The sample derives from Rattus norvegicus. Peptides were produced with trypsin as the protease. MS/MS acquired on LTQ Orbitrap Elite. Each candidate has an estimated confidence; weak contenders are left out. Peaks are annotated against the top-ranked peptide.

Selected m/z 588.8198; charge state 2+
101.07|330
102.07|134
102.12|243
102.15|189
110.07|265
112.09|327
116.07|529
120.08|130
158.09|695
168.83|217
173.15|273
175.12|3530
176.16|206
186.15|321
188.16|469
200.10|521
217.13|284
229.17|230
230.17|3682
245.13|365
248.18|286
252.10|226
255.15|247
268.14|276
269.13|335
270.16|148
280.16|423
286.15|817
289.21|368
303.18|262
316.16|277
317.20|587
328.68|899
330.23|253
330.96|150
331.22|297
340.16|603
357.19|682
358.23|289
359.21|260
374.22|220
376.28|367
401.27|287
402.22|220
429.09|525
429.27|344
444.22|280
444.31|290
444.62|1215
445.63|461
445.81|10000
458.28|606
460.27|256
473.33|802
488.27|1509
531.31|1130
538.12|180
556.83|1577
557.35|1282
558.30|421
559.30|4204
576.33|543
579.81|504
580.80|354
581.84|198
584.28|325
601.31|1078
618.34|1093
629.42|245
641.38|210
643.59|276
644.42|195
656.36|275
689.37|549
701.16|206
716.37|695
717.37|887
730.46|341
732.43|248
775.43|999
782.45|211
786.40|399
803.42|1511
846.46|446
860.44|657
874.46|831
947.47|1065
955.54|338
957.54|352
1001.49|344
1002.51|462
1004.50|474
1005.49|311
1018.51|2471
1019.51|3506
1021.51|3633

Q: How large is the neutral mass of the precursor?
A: 1175.625 Da. Working: subtract the proton mass 1.00728 from the m/z, then multiply by 2.

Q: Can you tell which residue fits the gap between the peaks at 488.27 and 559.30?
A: The two peaks differ by 71.03; this matches alanine (A), residue mass 71.04.

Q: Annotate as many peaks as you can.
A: 175.12 (y1 +R), 303.18 (y2 +Q), 618.34 (y5 +PFA), 689.37 (y6 +A), 402.22 (y7 2+ +N), 860.44 (y8 +G), 317.20 (b1 +[TMT6plex]-S), 374.22 (b2 +G), 488.27 (b3 +N), 559.30 (b4 +A), 656.36 (b5 +P), 803.42 (b6 +F), 874.46 (b7 +A), 158.09 (y1-NH3), 286.15 (y2-NH3), 357.19 (y3-NH3), 601.31 (y5-NH3), 786.40 (b6-NH3), 289.21 (a1), 460.27 (a3), 531.31 (a4), 775.43 (a6), 846.46 (a7), 579.81 (prec-H2O 2+), 316.16 (internal-APF), 340.16 (internal-GNAP), 444.22 (internal-PFAQ), 101.07 (imm(Q)), 112.09 (imm(R-NH3)), 120.08 (imm(F)), 230.17 (tag ion)

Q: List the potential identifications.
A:
1) [TMT6plex]-SGNAPFAQR [almost certain]

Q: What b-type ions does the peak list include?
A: b1, b2, b3, b4, b5, b6 and b7.

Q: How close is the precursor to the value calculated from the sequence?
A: The theoretical m/z is 588.8198, which gives an error of 0.0 ppm.